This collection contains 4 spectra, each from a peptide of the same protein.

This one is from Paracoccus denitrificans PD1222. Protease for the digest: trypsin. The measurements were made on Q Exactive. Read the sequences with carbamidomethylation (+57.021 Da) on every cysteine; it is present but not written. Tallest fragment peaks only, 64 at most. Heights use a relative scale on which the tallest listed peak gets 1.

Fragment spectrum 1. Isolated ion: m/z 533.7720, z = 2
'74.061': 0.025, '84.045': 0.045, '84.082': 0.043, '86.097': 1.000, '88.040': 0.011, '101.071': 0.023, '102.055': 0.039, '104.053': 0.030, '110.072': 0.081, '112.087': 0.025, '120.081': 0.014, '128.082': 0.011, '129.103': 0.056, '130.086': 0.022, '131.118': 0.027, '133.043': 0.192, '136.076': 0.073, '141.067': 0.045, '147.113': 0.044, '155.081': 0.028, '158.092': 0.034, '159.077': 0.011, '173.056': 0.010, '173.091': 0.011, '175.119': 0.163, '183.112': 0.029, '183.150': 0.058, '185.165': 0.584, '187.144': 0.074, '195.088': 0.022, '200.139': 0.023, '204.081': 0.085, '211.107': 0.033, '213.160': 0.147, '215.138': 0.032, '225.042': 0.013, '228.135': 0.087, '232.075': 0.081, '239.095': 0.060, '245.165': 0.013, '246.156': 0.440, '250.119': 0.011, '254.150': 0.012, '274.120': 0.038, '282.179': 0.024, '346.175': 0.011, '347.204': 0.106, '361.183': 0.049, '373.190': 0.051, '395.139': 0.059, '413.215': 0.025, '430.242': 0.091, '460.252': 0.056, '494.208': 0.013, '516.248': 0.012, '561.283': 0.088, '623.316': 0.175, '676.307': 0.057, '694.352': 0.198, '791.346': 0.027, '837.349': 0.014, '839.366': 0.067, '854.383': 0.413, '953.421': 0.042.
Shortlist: {"VICAYVDAR": 0.99}
Labelled peaks: 175.119 [y1], 246.156 [y2], 361.183 [y3], 460.252 [y4], 623.316 [y5], 694.352 [y6], 854.383 [y7], 213.160 [b2], 373.190 [b3], 158.092 [y1-NH3], 837.349 [y7-NH3], 185.165 [a2], 204.081 [int(CA-CO)], 232.075 [int(CA)], 274.120 [int(IC)], 395.139 [int(CAY)], 494.208 [int(CAYV)], 86.097 [Imm-L/I], 88.040 [Imm-D], 112.087 [Imm-R-NH3], 133.043 [Imm-C(cam)], 136.076 [Imm-Y]

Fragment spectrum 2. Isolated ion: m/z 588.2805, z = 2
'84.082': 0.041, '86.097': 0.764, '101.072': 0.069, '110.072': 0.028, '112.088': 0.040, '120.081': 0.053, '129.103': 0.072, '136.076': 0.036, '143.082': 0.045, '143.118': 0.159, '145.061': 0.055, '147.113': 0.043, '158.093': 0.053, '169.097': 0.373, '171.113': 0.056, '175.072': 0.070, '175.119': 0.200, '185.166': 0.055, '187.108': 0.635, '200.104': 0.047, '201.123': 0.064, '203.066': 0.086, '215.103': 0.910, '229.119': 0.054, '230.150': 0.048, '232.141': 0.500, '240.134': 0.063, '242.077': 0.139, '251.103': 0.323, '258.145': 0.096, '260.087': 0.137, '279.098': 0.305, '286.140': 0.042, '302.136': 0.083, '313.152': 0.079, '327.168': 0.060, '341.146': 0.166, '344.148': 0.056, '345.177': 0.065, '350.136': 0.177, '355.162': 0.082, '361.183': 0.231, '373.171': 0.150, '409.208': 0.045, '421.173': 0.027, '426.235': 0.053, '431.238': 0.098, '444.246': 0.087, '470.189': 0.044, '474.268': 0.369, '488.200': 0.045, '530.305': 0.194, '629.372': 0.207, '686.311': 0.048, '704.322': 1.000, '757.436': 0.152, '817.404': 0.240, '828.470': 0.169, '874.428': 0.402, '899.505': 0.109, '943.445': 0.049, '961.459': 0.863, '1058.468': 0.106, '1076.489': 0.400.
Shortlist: {"VDSGLDDLEGR": 0.99}
Labelled peaks: 175.119 [y1], 232.141 [y2], 361.183 [y3], 474.268 [y4], 704.322 [y6], 817.404 [y7], 409.208 [y7++], 874.428 [y8], 961.459 [y9], 1076.489 [y10], 215.103 [b2], 302.136 [b3], 158.093 [y1-NH3], 686.311 [y6-H2O], 344.148 [y6-NH3++], 943.445 [y9-H2O], 1058.468 [y10-H2O], 341.146 [b4-H2O], 187.108 [a2], 143.118 [int(GL-CO)], 145.061 [int(SG)], 171.113 [int(GL)], 175.072 [int(DS-CO)], 201.123 [int(LD-CO)], 203.066 [int(DS)], 229.119 [int(LD)], 240.134 [int(SGL-H2O)], 242.077 [int(DSG-H2O)], 258.145 [int(SGL)], 260.087 [int(DSG)], 286.140 [int(GLD)], 373.171 [int(DSGL)], 86.097 [Imm-L/I], 112.088 [Imm-R-NH3]

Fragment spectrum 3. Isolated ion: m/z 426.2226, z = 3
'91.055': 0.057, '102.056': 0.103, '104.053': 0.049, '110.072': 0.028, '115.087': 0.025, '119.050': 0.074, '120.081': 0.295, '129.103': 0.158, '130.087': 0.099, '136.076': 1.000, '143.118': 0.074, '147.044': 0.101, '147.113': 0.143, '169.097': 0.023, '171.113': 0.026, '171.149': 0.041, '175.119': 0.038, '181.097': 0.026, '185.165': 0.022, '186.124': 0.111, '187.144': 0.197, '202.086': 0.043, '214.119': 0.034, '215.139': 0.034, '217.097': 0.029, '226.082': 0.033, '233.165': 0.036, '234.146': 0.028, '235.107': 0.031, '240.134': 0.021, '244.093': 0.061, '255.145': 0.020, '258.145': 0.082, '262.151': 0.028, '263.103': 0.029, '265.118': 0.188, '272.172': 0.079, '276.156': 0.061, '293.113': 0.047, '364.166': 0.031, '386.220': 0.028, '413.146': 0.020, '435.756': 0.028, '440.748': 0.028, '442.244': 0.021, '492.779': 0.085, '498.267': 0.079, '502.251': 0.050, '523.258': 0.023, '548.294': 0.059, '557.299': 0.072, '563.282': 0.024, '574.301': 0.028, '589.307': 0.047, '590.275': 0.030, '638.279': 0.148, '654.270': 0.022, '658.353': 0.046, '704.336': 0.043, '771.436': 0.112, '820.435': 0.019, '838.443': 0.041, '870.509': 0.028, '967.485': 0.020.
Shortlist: {"YENVLRPEEK": 0.99}
Labelled peaks: 147.113 [y1], 276.156 [y2], 502.251 [y4], 658.353 [y5], 771.436 [y6], 386.220 [y6++], 870.509 [y7], 435.756 [y7++], 492.779 [y8++], 557.299 [y9++], 293.113 [b2], 129.103 [y1-H2O], 130.087 [y1-NH3], 258.145 [y2-H2O], 548.294 [y9-H2O++], 265.118 [a2], 186.124 [int(NV-CO)], 214.119 [int(NV)], 226.082 [int(EN-H2O)], 244.093 [int(EN)], 102.056 [Imm-E], 136.076 [Imm-Y]

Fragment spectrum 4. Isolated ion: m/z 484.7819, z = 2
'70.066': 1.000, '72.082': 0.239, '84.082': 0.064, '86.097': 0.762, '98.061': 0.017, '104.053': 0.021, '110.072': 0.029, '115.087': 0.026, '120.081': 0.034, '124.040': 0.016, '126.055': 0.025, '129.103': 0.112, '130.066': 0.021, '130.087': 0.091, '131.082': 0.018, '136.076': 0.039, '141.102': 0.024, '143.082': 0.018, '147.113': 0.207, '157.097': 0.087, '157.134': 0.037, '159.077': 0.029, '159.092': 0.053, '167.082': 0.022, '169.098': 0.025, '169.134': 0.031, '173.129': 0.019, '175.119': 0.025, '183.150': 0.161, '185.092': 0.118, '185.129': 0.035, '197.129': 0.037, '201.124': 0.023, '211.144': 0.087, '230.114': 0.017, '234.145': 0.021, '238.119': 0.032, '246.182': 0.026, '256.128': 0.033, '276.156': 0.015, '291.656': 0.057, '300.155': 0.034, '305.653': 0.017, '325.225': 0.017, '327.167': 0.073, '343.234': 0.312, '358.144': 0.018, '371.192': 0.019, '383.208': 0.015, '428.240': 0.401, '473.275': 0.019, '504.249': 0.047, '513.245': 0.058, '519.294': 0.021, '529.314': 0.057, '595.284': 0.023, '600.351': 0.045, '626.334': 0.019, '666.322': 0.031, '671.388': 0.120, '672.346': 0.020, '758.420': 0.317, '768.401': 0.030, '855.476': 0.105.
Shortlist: {"LPSAAWPVK": 0.99}
Labelled peaks: 147.113 [y1], 246.182 [y2], 343.234 [y3], 529.314 [y4], 600.351 [y5], 671.388 [y6], 758.420 [y7], 855.476 [y8], 428.240 [y8++], 211.144 [b2], 626.334 [b6], 129.103 [y1-H2O], 130.087 [y1-NH3], 325.225 [y3-H2O], 183.150 [a2], 115.087 [int(AA-CO)], 131.082 [int(SA-CO)], 143.082 [int(AA)], 157.097 [int(PS-CO)], 159.077 [int(SA)], 167.082 [int(PS-H2O)], 169.134 [int(PV-CO)], 185.092 [int(PS)], 197.129 [int(PV)], 230.114 [int(SAA)], 238.119 [int(PSA-H2O)], 256.128 [int(PSA)], 327.167 [int(PSAA)], 383.208 [int(WPV)], 513.245 [int(PSAAW)], 70.066 [Imm-P], 72.082 [Imm-V], 84.082 [Imm-K-NH3], 86.097 [Imm-L/I], 159.092 [Imm-W]

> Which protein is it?
Glutathione S-transferase, N-terminal domain (Pden_3535, A1B7W1).

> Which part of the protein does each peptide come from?
LPSAAWPVK (31-39), VICAYVDAR (69-77), YENVLRPEEK (113-122), VDSGLDDLEGR (135-145).

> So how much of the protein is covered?
Of 204 residues, they cover 39 (19%).